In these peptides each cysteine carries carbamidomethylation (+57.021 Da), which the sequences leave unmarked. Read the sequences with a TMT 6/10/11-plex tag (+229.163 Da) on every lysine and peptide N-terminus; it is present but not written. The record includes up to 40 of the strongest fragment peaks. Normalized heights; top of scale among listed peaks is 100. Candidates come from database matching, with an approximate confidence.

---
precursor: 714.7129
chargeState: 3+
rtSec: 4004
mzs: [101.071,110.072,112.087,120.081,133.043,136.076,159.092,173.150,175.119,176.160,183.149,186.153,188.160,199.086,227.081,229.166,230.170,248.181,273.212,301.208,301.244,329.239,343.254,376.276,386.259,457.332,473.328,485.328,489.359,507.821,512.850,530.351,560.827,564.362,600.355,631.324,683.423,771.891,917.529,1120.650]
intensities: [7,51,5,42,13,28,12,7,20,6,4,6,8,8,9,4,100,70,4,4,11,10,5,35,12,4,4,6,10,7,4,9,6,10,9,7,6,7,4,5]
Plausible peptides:
1. VGVN[Deamidated]DFCPMGFGVKR, moderate
Peak identities: imm. R-NH3 (112.087), imm. F (120.081), imm. C(cam) (133.043), y1 (175.119), tag ion (230.170), a1 (301.244), b1 (329.239), b2 (386.259), a3 (457.332), b3 (485.328), y8++ (560.827), b4 (600.355), y11++ (771.891), y8 (1120.650)

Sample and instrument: Origin (species): Homo sapiens. Conditions of this sample: run type: fraction series; material: corneal stroma tissue (surgical lenticule); clinical group: myopia; tmt channels: low myopia (3 pools) and high myopia (3 pools); fraction: fraction 14. The proteins had been digested by trypsin. Instrument: Q Exactive; fragmentation: HCD.